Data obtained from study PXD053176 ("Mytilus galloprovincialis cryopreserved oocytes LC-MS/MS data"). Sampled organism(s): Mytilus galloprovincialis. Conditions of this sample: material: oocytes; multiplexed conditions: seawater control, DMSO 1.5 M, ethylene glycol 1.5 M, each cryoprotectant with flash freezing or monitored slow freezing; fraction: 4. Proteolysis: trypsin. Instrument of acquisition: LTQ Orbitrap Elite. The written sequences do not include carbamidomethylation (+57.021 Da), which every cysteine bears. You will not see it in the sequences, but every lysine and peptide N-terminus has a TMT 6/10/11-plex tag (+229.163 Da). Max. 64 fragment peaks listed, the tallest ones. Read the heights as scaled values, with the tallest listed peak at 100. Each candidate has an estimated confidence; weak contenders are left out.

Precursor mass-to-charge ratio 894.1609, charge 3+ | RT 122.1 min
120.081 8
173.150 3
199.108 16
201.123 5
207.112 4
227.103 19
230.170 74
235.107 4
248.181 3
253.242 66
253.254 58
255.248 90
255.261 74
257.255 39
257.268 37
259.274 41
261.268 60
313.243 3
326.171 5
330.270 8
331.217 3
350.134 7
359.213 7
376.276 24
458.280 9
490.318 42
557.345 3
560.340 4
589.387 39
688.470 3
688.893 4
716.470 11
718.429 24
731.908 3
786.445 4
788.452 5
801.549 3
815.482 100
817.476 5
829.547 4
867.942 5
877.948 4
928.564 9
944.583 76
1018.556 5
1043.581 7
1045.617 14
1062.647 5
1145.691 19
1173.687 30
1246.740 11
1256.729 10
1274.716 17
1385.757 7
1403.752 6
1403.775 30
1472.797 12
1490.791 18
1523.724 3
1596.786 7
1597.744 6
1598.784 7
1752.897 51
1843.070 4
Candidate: EKIDTQTESFDIPEVNK (prob. 99%)
Modified residues: only the fixed ones | Chemical formula: C110[13C]12H197N24[15N]3O39 | Theoretical neutral mass: 2679.4576 Da | Precursor error: +1.2 ppm | Share of listed intensity explained: 50% | Backbone bonds with an ion: 12 of 16 | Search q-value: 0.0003 | Species: Mytilus galloprovincialis | Measured neutral mass: 2679.461 Da
Assignments: 120.081 = Imm-F | 199.108 = int. PE-CO | 207.112 = int. SF-CO | 227.103 = int. PE | 230.170 = whole tag | 235.107 = int. SF | 326.171 = int. DIP | 331.217 = a1 | 350.134 = int. SFD | 359.213 = b1 | 376.276 = y1 | 490.318 = y2 | 589.387 = y3 | 688.470 = a2 | 716.470 = b2 | 718.429 = y4 | 815.482 = y5 | 829.547 = b3 | 928.564 = y6 | 944.583 = b4 | 1145.691 = a6 | 1173.687 = b6 | 1256.729 = b7-H2O | 1385.757 = b8-H2O | 1403.775 = b8 | 1472.797 = b9-H2O | 1752.897 = b11